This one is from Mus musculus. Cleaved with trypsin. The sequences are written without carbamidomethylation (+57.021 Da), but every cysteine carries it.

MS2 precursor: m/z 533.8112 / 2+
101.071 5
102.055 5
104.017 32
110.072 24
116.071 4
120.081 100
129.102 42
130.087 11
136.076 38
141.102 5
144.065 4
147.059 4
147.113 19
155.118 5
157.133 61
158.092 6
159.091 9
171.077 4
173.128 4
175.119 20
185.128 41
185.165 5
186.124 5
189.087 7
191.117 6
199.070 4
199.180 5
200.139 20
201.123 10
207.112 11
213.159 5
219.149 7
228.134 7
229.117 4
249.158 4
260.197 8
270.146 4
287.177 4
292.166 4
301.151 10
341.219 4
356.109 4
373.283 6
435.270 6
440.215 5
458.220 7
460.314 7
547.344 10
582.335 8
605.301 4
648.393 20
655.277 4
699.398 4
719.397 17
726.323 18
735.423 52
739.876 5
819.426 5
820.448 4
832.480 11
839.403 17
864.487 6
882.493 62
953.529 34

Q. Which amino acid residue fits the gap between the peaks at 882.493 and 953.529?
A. The two peaks differ by 71.036; this matches alanine (A), residue mass 71.037.

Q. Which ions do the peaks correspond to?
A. 147.11 [y1 +K]; 260.20 [y2 +L]; 373.28 [y3 +L]; 460.31 [y4 +S]; 547.34 [y5 +S]; 648.39 [y6 +T]; 735.42 [y7 +S]; 882.49 [y8 +F]; 953.53 [y9 +A]; 185.13 [b2 +IA]; 129.10 [y1-H2O]; 130.09 [y1-NH3]; 864.49 [y8-H2O]; 157.13 [a2]; 171.08 [internal-ST-H2O]; 173.13 [internal-SL-CO]; 189.09 [internal-ST]; 201.12 [internal-SL]; 120.08 [Imm-F]

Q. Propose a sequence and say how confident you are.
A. IAFSTSSLLK
Reliability: 0.99